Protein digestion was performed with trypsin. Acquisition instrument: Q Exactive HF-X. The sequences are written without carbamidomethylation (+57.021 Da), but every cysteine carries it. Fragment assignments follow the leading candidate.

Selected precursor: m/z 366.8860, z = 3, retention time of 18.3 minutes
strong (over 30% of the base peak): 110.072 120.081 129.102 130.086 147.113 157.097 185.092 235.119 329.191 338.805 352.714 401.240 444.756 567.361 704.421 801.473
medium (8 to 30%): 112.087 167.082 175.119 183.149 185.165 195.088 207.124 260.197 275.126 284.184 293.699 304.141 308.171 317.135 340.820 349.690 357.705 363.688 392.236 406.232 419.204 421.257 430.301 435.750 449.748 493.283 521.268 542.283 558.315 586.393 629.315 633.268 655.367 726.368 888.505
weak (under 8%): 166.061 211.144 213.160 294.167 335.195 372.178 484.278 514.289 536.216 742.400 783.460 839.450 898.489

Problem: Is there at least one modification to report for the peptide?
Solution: None.

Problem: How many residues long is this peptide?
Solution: It has 10 residues.

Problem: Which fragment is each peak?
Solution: 147.11 = y1 +K, 260.20 = y2 +L, 430.30 = y4 +GL, 567.36 = y5 +H, 284.18 = y5(2+), 704.42 = y6 +H, 352.71 = y6(2+), 801.47 = y7 +P, 401.24 = y7(2+), 888.51 = y8 +S, 444.76 = y8(2+), 493.28 = y9(2+) +P, 329.19 = y9(3+), 211.14 = b2 +LP, 726.37 = b7, 363.69 = b7(2+), 839.45 = b8 +L, 129.10 = y1-H2O, 130.09 = y1-NH3, 435.75 = y8-H2O(2+), 484.28 = y9-H2O(2+), 183.15 = a2, 157.10 = internal PS-CO, 167.08 = internal PS-H2O, 185.09 = internal PS, 195.09 = internal HG, 207.12 = internal PH-CO, 235.12 = internal PH, 275.13 = internal HH, 308.17 = internal HGL, 372.18 = internal PHH, 419.20 = internal PSPH, 421.26 = internal HGLL, 542.28 = internal PHHGL, 655.37 = internal PHHGLL, 110.07 = imm H

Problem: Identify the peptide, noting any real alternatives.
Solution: LPSPHHGLLK (confidence 99%)